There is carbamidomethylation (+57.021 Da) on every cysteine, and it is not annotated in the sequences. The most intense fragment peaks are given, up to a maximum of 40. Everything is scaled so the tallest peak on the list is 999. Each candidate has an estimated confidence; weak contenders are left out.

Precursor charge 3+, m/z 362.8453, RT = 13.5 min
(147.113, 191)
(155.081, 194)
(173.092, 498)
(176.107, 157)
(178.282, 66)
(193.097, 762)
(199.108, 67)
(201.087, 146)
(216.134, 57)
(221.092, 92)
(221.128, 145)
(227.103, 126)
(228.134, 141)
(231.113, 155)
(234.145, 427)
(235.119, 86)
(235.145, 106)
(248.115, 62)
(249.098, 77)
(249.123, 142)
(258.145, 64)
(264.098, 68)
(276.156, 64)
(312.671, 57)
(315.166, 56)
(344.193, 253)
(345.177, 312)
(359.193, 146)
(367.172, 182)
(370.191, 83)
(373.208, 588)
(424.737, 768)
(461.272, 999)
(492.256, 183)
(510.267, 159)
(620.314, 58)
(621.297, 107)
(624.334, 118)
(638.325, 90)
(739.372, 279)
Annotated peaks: 147.113 (y1), 173.092 (a2), 201.087 (b2), 258.145 (y2-H2O), 276.156 (y2), 367.172 (internal TQH), 370.191 (y6++), 373.208 (y3), 492.256 (y4-H2O), 510.267 (y4), 620.314 (y5-H2O), 621.297 (y5-NH3), 638.325 (y5), 739.372 (y6)
Putative IDs:
1. AEFTQHPEK: 99%
Modifications: none | Error: -0.1 ppm | Share of listed intensity explained: 32% | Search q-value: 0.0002 | Protein: SCL-interrupting locus protein (STIL, Q15468) | Position in protein: 1235-1243

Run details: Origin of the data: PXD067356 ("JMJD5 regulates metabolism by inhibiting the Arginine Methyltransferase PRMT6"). Species listed for the study: Homo sapiens and Mus musculus. Digestion of the proteins employed trypsin. Instrument = Orbitrap Fusion Lumos; fragmentation = HCD.